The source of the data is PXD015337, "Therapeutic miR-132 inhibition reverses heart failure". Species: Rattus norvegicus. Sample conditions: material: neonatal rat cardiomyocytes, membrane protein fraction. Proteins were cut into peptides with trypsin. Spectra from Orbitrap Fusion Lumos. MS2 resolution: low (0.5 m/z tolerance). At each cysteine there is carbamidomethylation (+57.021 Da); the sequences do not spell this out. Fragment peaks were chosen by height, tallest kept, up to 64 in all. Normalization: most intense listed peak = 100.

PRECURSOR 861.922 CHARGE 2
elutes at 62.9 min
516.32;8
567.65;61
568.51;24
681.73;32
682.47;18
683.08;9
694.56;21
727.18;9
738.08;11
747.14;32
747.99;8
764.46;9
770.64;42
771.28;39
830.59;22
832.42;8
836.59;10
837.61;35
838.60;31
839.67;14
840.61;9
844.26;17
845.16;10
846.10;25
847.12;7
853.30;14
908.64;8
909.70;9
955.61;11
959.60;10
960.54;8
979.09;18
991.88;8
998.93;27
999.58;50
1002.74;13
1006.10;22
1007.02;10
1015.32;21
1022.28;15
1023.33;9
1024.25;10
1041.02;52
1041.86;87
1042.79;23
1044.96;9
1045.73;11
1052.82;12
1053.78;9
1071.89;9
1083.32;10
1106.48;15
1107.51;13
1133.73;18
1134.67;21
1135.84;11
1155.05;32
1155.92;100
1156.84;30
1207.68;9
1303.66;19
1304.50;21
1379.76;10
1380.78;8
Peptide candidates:
1. MVLGDTFEGEQEVIR (90%)
Backbone bonds with an ion: 5 of 14
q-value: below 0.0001
From protein: Cytochrome P450 20A1 (Cyp20a1, Q6P7D4)
Protein positions: 179-193
Species: Rattus norvegicus
Peaks accounted for: y13++ = 747.14 | b7 = 764.46 | y7 = 830.59 | y8 = 959.60 | y8 M+1 = 960.54 | y9 = 1106.48 | y9 M+1 = 1107.51 | y10 or b11 = 1207.68 | y12 = 1379.76 | y12 M+1 = 1380.78